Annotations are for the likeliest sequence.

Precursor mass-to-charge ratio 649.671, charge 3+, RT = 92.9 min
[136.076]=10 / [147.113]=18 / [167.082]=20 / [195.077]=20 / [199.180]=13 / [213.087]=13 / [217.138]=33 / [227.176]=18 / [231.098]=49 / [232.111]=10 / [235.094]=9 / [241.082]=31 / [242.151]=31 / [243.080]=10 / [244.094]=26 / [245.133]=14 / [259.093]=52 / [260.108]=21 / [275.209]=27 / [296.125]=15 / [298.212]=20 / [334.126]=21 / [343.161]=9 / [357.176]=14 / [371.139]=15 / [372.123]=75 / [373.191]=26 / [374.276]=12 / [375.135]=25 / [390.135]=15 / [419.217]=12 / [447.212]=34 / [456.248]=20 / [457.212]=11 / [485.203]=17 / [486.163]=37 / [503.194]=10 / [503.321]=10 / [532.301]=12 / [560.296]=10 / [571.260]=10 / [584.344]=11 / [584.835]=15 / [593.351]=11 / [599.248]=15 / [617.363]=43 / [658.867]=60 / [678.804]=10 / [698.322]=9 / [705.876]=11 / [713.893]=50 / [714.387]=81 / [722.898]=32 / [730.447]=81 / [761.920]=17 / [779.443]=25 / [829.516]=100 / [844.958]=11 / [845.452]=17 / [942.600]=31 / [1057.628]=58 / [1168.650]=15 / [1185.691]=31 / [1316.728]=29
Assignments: {"147.113": "y1", "275.209": "y2", "374.276": "y3", "503.321": "y4", "617.363": "y5", "730.447": "y6", "829.516": "y7", "942.600": "y8", "1057.628": "y9", "1185.691": "y10", "593.351": "y10++", "1316.728": "y11", "658.867": "y11++", "722.898": "y12++", "779.443": "y13++", "844.958": "y14++", "259.093": "b2", "390.135": "b3", "1168.650": "y10-NH3", "584.344": "y10-H2O++", "584.835": "y10-NH3++", "713.893": "y12-H2O++", "714.387": "y12-NH3++", "241.082": "b2-H2O", "372.123": "b3-H2O", "485.203": "b4-H2O", "231.098": "a2", "217.138": "ML-CO internal", "232.111": "QM-CO internal", "242.151": "LQ internal", "244.094": "QD internal", "245.133": "ML internal", "260.108": "QM internal", "343.161": "NEV internal", "357.176": "QDI internal", "373.191": "MLQ internal", "375.135": "MQD internal", "456.248": "QDIV internal", "503.194": "QMQD internal", "845.452": "y14++ M+1"}
Proposed sequence: EEMLQMQDIVLNEVKK (confidence 99%)
PTMs: none
Elemental formula: C83H143N21O28S2
Calculated monoisotopic mass: 1945.9853 Da

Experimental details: The sample comes from Homo sapiens. Sample details: treatment: SP1 motif DNA; method: label-free; digestion: trypsin and LysC. Cleaved with trypsin. Ion dissociation was performed by HCD.